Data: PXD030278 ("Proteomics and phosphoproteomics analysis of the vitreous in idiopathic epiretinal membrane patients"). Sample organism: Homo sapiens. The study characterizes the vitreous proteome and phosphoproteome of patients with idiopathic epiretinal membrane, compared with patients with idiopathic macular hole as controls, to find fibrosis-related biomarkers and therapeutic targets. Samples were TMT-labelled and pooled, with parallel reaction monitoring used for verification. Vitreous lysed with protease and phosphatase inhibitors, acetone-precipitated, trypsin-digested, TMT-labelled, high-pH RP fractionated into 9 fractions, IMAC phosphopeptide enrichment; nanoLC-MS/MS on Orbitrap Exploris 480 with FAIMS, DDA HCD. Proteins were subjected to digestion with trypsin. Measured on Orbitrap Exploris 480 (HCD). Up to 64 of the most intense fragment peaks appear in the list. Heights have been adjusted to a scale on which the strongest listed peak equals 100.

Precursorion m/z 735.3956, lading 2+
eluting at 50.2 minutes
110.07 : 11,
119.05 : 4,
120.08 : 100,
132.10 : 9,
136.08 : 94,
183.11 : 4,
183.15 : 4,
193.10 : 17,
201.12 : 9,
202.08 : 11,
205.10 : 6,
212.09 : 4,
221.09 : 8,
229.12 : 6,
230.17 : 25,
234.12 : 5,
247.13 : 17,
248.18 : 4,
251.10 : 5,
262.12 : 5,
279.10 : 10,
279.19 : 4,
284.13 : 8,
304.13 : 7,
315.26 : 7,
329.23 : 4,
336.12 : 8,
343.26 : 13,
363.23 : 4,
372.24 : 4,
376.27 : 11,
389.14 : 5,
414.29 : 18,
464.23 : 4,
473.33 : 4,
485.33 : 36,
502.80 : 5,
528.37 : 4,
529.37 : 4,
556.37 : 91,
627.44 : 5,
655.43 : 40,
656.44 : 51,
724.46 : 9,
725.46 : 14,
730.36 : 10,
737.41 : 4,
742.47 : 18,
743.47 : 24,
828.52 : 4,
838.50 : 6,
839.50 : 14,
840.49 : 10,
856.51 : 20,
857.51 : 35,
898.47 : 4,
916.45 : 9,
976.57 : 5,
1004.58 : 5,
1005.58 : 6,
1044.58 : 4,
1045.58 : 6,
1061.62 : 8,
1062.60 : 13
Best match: (+229.16)-LAAAVSNFGYDL
Confidence: very strong
Precursor neutral mass: 1468.777 Da
Labelled peaks:
F immonium 120.08
Y immonium 136.08
b4 556.37
b5 655.43
b3 485.33
cleaved tag 230.17
b7 856.51
b6 742.47
b2 414.29
y2 247.13
int(GY-28) 193.10
b1 343.26
int(SN) 202.08
int(YD) 279.10
y1 132.10
int(GY) 221.09
int(GYD) 336.12
a1 315.26
y2-18 229.12
int(FG) 205.10
b7-18 838.50
int(NF) 262.12
int(NF-28) 234.12
a5 627.44
int(YD-28) 251.10
a7 828.52
a4 528.37